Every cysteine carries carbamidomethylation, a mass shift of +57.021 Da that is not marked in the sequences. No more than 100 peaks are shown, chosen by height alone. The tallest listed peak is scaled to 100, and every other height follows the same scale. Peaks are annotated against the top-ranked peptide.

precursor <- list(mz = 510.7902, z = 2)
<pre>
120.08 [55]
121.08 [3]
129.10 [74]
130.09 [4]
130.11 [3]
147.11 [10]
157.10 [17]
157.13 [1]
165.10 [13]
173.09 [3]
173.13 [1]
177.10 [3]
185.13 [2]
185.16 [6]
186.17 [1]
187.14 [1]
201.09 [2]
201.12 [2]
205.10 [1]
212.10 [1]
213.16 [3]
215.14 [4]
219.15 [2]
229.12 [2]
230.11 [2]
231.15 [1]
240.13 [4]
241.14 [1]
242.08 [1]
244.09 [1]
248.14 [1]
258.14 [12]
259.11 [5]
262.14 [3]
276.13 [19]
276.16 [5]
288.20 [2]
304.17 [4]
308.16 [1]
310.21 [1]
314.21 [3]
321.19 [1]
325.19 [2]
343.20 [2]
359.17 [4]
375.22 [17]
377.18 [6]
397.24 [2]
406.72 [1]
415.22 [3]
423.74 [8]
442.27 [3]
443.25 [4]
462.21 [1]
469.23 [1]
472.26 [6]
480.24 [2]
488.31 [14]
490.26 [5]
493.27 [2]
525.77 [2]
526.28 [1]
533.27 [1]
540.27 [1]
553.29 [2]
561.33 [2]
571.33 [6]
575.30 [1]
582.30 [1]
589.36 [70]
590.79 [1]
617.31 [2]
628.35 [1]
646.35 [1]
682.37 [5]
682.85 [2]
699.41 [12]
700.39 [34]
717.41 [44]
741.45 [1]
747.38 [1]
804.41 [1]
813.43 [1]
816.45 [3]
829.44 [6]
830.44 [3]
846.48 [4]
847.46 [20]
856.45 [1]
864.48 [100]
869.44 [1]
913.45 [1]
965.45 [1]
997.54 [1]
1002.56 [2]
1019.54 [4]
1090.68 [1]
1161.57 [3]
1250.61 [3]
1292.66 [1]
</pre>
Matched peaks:
147.11	y1 +K
276.16	y2 +E
375.22	y3 +V
488.31	y4 +L
589.36	y5 +T
717.41	y6 +Q
864.48	y7 +F
157.10	b2 +GV
304.17	b3 +F
533.27	b5 +QT
130.09	y1-17
258.14	y2-18
699.41	y6-18
700.39	y6-17
846.48	y7-18
847.46	y7-17
423.74	y7-18^2+
628.35	b6-18
129.10	a2
185.16	internal LV-28
187.14	internal TL-28
201.12	internal VE-28
212.10	internal QT-18
213.16	internal LV
215.14	internal TL
229.12	internal VE
230.11	internal QT
314.21	internal TLV
325.19	internal QTL-18
343.20	internal QTL
377.18	internal FQT
442.27	internal QTLV
443.25	internal TLVE
490.26	internal FQTL
120.08	immonium F
121.08	immonium F 13C
130.11	a2 13C
186.17	internal LV-28 13C
Peptide call: GVFQTLVEK, 99%
Formula: C47H77N11O14
Explained intensity: 79%
Backbone bonds with an ion: 7 of 8
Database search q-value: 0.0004
Observed mass: 1019.566 Da

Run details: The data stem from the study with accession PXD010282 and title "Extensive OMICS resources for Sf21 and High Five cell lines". Organisms in this study: Spodoptera frugiperda and Trichoplusia ni. Sample details: strain: High Five; material: cells; extract: tryptic peptides, high pH reversed-phase prefractionated; method: MaxQuant Andromeda peak list, HCD FTMS. Proteins were subjected to digestion with trypsin. Fragment peaks have been charge-reduced to 1+ wherever their charge could be determined.